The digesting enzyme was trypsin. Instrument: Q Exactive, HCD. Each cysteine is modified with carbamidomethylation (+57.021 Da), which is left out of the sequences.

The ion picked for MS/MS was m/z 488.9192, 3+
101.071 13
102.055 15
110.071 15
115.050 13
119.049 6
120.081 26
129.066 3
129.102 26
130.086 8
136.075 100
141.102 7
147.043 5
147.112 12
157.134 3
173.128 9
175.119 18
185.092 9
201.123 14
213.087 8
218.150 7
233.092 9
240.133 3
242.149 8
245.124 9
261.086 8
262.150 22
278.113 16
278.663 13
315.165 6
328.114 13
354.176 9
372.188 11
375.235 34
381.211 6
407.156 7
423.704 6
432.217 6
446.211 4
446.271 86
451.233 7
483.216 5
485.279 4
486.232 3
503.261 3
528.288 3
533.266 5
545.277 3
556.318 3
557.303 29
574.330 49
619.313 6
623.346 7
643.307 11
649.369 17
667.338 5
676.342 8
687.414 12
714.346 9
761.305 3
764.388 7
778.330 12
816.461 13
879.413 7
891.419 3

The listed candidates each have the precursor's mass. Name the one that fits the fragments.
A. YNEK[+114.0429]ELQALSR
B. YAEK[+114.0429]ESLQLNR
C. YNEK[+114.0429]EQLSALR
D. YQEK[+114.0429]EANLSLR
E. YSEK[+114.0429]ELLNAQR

A, YNEK[+114.0429]ELQALSR.

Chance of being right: 99%
Labelled peaks:
101.071	Q immonium
102.055	E immonium
136.075	Y immonium
173.128	internal LS-CO
175.119	y1
201.123	internal LS
242.149	internal LQ
245.124	y2-NH3
261.086	b2-NH3
262.150	y2
278.113	b2
278.663	y5-H2O²⁺
354.176	internal EK[+114.0429]-H2O
372.188	internal EK[+114.0429]
375.235	y3
407.156	b3
446.211	b6²⁺
446.271	y4
486.232	internal NEK[+114.0429]
556.318	y5-H2O
557.303	y5-NH3
574.330	y5
687.414	y6
761.305	b5-NH3
778.330	b5
816.461	y7
891.419	b6